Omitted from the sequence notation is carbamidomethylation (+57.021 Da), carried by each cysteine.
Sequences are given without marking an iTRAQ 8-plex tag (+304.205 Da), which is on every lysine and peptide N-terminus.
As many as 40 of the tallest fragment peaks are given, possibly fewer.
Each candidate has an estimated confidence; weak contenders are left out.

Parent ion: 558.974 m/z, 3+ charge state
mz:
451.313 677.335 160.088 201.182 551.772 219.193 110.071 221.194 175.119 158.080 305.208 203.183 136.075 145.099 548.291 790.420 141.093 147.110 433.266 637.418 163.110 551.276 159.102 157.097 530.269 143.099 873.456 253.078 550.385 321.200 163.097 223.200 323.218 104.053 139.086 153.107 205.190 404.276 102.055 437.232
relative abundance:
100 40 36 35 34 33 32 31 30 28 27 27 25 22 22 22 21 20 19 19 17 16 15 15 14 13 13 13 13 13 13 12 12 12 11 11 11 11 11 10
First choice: QDELTM[+15.9949]SVK
P(correct): 0.99
PTMs: oxidation on M6
Theoretical neutral mass: 1673.9119 Da
Intensity explained: 34%
Specificity: one end was not made by the enzyme
Peak assignments: 102.055 is Imm-E | 104.053 is Imm-M | 305.208 is intact tag | 433.266 is b1 | 451.313 is y1 | 548.291 is b2 | 550.385 is y2 | 637.418 is y3 | 677.335 is b3 | 790.420 is b4 | 873.456 is b5-18

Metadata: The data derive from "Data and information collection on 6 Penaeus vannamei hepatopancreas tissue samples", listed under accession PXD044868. Organism(s): Penaeus vannamei. Proteolysis: trypsin. For these measurements the instrument was Q Exactive HF.